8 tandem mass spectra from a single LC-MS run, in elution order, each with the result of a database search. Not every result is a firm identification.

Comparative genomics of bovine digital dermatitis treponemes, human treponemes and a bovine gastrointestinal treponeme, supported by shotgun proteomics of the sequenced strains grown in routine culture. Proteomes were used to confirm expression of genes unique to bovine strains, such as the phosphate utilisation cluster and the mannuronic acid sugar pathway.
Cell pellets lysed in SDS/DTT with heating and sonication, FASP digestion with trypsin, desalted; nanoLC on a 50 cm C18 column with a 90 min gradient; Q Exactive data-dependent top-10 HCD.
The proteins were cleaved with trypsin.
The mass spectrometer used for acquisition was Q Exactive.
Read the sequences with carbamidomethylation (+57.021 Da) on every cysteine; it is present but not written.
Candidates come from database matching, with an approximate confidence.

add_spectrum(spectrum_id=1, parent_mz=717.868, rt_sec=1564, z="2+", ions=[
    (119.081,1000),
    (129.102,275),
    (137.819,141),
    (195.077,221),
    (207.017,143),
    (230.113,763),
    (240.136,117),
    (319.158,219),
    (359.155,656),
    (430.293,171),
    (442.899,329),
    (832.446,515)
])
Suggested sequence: TQEMIASVQKGDK (confidence 90%)
Protein match: Sec translocon accessory complex subunit YajC (HMPREF9195_00362, A0AA87NVK5) | Residues: 44-56
Fragment assignments:
319.16  y3
832.45  y8
230.11  b2
359.16  b3
129.10  y1-H2O

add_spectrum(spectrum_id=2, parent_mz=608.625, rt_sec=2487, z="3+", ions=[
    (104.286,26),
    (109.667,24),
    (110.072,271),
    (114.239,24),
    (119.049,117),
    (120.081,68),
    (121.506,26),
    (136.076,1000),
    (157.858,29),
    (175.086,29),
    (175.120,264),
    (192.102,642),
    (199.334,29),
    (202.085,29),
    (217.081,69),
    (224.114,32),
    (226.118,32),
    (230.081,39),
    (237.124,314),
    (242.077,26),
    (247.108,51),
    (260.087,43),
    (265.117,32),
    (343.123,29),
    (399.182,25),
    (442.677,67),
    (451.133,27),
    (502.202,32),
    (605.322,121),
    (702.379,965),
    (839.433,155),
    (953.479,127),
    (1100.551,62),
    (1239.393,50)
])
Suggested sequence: YTTDGSVFNHPTITDR (confidence 90%)
Protein match: Uncharacterized protein (HMPREF9195_00920, A0AA87NTH5) | Residues: 449-464
Fragment assignments:
175.12  y1
605.32  y5
702.38  y6
839.43  y7
953.48  y8
1100.55  y9
265.12  b2
247.11  b2-H2O
237.12  a2
217.08  int(TD)
242.08  int(DGS-H2O)
260.09  int(DGS)
110.07  imm. H
120.08  imm. F
136.08  imm. Y

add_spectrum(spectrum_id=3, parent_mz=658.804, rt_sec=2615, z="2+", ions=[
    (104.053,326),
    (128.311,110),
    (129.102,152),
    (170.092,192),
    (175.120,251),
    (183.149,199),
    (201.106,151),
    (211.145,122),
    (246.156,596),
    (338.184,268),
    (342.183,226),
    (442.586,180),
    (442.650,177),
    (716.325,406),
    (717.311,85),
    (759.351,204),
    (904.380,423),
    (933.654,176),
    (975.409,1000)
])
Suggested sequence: MPLAGMPEEDAR (confidence 90%)
Protein match: Uncharacterized protein (HMPREF9195_01401, A0AA87TEQ8) | Residues: 89-100
Fragment assignments:
175.12  y1
246.16  y2
716.33  y6
904.38  y8
975.41  y9
342.18  b3
201.11  a2
183.15  int(PL-CO)
211.15  int(PL)
104.05  imm. M

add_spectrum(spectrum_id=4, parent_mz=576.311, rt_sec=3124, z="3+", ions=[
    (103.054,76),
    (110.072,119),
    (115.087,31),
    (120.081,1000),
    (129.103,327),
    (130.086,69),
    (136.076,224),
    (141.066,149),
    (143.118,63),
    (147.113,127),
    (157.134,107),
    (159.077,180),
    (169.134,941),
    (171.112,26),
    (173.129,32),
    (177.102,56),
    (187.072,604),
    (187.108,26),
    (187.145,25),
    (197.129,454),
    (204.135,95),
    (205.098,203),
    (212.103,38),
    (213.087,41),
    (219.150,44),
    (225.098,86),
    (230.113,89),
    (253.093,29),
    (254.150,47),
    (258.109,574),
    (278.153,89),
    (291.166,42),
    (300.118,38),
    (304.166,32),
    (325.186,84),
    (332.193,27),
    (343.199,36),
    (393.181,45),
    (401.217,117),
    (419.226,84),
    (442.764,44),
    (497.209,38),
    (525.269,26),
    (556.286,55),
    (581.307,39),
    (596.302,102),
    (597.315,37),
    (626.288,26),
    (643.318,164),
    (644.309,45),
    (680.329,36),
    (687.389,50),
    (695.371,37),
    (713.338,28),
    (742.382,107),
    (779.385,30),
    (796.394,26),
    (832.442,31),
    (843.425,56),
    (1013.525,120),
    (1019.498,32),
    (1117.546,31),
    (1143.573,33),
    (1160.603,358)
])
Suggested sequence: ADAIPVFGLTVSHSNAK (confidence 99%)
Protein match: Autotransporter domain-containing protein (HMPREF9195_01204, A0AA87NRW3) | Residues: 84-100
Fragment assignments:
147.11  y1
332.19  y3
419.23  y4
556.29  y5
643.32  y6
742.38  y7
843.43  y8
1013.53  y10
1160.60  y11
187.07  b2
258.11  b3
129.10  y1-H2O
130.09  y1-NH3
401.22  y4-H2O
626.29  y6-NH3
1143.57  y11-NH3
159.08  a2
230.11  a3
143.12  int(GL-CO)
169.13  int(PV-CO)
171.11  int(GL)
187.11  int(VS)
197.13  int(PV)
225.10  int(SH)
110.07  imm. H
120.08  imm. F
Likely also present: FGVSGYGIDHVASFSGK, charge 3, m/z 576.62; its peaks: y2 204.14, b2 205.10, y3 291.17, b3 304.17, y5 525.27, y6 596.30, y7 695.37

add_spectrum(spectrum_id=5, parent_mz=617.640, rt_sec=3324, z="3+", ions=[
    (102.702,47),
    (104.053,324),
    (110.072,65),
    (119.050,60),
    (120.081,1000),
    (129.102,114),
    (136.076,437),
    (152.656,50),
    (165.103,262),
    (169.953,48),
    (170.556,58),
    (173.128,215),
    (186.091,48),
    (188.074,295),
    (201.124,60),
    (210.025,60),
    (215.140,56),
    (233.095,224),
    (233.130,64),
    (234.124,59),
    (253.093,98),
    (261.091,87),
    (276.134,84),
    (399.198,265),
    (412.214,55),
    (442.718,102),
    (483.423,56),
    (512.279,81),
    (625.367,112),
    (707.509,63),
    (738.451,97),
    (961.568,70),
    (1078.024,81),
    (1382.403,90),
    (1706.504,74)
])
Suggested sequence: METVYDNPYILIHDK (confidence 90%)
Protein match: Chaperonin GroEL (groEL, A0AA87TFM2) | Residues: 210-224
Fragment assignments:
399.20  y3
512.28  y4
625.37  y5
738.45  y6
261.09  b2
129.10  y1-H2O
233.10  a2
104.05  imm. M
110.07  imm. H
136.08  imm. Y

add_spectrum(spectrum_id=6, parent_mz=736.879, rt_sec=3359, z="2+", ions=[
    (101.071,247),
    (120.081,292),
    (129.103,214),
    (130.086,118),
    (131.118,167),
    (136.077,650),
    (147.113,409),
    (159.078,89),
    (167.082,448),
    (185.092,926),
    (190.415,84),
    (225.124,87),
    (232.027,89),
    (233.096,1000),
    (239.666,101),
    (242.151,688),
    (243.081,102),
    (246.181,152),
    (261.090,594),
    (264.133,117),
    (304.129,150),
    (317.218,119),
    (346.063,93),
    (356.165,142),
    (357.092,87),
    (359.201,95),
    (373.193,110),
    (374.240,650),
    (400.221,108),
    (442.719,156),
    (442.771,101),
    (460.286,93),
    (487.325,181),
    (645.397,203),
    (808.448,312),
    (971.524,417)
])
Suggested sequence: EMLQYYSAIGAVK (confidence 99%)
Protein match: Flagellar protein FliL (HMPREF9195_01567, A0AA87NLV5) | Residues: 81-93
Fragment assignments:
147.11  y1
246.18  y2
317.22  y3
374.24  y4
487.33  y5
645.40  y7
808.45  y8
971.52  y9
261.09  b2
129.10  y1-H2O
130.09  y1-NH3
243.08  b2-H2O
356.17  b3-H2O
233.10  a2
159.08  int(SA)
242.15  int(LQ)
373.19  int(MLQ)
101.07  imm. Q
136.08  imm. Y

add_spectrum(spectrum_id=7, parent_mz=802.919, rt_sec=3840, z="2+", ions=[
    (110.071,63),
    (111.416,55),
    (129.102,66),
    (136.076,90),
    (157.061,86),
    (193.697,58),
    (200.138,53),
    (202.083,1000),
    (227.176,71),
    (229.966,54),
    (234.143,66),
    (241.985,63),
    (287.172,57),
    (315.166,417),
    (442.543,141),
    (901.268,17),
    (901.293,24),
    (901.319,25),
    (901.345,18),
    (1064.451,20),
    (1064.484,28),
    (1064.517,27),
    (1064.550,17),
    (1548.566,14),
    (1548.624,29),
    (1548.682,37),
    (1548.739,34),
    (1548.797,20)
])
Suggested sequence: SNILINLTNDSWSK (confidence 90%)
Protein match: Apolipoprotein N-acyltransferase (lnt, A0AA87NPI8) | Residues: 418-431
Fragment assignments:
234.14  y2
1064.52  y9
202.08  b2
315.17  b3
129.10  y1-H2O
287.17  a3
227.18  int(IL)

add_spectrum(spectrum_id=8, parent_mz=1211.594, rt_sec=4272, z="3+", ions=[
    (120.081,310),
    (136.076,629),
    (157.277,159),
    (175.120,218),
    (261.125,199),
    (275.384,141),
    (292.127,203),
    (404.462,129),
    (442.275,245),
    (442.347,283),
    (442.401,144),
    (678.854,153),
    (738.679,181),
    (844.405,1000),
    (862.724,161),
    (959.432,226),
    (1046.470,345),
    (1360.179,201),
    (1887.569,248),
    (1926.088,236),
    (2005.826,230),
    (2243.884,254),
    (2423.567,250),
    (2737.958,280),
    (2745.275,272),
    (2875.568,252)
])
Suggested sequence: FDYQFITPQRPYFILANATTQASDGANCPAVR (confidence 60%)
Fragment assignments:
175.12  y1
442.28  y4
844.41  y8
959.43  y9
1046.47  y10
292.13  int(YQ)
120.08  imm. F
136.08  imm. Y